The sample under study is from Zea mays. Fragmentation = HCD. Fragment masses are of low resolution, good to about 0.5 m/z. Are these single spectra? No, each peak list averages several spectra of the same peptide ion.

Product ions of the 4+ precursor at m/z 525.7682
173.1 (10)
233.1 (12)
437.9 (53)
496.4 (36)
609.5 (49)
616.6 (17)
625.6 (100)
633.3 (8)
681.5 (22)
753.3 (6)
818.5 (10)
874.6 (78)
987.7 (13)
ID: YGLSDDTVDFIGHALALHR
Confidence: 90%
Could also be: none in contention
Modified residues: none
Bonds covered: 5 of 18
Fragment annotation: 437.9 is y8(2+); 496.4 is y4; 609.5 is y5; 616.6 is y11-H2O(2+); 625.6 is y11(2+); 874.6 is y8; 987.7 is y9